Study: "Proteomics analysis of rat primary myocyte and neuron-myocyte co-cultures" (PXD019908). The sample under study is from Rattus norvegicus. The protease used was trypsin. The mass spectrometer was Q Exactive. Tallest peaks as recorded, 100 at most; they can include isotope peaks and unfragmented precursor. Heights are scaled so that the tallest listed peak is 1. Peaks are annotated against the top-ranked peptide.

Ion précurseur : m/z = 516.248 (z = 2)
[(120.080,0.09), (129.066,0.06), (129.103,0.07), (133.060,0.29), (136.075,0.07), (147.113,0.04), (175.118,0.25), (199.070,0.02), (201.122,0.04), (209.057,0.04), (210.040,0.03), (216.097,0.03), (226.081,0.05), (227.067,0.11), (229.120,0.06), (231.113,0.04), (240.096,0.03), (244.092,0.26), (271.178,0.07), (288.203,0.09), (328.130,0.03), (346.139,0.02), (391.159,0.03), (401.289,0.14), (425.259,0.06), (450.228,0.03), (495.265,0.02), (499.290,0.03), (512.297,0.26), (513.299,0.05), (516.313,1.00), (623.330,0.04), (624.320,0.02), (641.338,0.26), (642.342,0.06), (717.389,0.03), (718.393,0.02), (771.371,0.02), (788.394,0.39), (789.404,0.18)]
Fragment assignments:
120.080 F immonium
175.118 y1
216.097 a2
226.081 b2-H2O
227.067 b2-NH3
244.092 b2
271.178 y2-NH3
288.203 y2
391.159 b3
425.259 y3
450.228 y7-NH3++
495.265 y4-NH3
512.297 y4
513.299 y4 isotope
623.330 y5-H2O
624.320 y5-NH3
641.338 y5
642.342 y5 isotope
771.371 y6-NH3
788.394 y6
789.404 y6 isotope
Plausible peptides: {"DQFESHLR": "99%"}
Modified residues: none
Formula: C44H66N14O15
Theoretical neutral mass: 1030.4832 Da
Share of listed intensity explained: 54%
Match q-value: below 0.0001
Taxon: Rattus norvegicus
Measured neutral mass: 1030.481 Da